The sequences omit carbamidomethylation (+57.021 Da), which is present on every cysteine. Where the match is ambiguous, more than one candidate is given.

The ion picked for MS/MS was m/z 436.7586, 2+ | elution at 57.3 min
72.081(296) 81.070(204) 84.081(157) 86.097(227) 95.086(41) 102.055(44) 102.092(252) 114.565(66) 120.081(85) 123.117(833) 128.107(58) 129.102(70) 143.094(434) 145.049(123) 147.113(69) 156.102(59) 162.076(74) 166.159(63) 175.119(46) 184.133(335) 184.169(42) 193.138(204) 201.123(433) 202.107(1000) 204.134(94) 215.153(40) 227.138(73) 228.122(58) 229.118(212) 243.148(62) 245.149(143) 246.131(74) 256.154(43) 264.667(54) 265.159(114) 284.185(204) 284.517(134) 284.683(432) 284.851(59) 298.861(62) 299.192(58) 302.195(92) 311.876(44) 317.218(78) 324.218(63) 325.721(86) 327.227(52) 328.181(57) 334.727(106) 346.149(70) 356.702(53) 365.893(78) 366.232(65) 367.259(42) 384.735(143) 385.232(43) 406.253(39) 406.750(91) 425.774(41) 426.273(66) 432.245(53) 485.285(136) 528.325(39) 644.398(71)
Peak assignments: 147.113 -> y1, 204.134 -> y2, 317.218 -> y3, 432.245 -> y4, 644.398 -> y6, 229.118 -> b2, 129.102 -> y1-H2O, 201.123 -> a2, 72.081 -> imm. V, 84.081 -> imm. K-NH3, 86.097 -> imm. L/I, 102.055 -> imm. E
Proposed peptide: VELVDIGK
Probability correct: 75%
Next best: n/a
Precursor neutral mass: 871.503 Da

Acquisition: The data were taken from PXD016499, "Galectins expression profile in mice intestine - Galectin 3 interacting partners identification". Source organism: Mus musculus. Conditions of this sample: strain: C57BL/6; material: jejunum enterocytes. The digestion used trypsin. Spectra were acquired by HCD fragmentation.